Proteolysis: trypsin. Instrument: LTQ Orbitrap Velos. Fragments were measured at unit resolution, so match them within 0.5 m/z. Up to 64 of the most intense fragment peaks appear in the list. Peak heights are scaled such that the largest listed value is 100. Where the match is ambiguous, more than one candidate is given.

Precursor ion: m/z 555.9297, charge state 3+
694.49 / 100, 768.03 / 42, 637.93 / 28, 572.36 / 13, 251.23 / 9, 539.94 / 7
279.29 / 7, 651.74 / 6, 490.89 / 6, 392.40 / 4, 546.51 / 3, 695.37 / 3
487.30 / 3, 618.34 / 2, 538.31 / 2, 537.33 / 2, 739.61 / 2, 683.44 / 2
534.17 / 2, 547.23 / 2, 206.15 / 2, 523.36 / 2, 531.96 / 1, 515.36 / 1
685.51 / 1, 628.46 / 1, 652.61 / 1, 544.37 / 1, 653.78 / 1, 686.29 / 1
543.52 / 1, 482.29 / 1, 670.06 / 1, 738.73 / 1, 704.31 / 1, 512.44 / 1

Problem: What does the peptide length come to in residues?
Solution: Residue count: 13.

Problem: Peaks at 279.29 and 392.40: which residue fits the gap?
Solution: Observed 113.11, residue mass 113.08, matched to leucine or isoleucine (L/I).

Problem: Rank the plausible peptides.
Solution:
  MFLMYYLDDNGKR (confidence 99%)

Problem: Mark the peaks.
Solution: 490.89 y8^2+ | 637.93 y10^2+ | 694.49 y11^2+ | 768.03 y12^2+ | 279.29 b2 | 392.40 b3 | 251.23 a2 | 572.36 y9^2+ or y5-NH3

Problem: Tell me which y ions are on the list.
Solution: y8, y10, y11 and y12.

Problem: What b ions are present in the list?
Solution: b2 and b3.

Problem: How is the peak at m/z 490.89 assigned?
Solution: The peak at m/z 490.89 belongs to y8^2+, i.e. the last 8 residues (YLDDNGKR), charge 2+.

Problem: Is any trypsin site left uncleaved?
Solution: It contains 1, located after K12.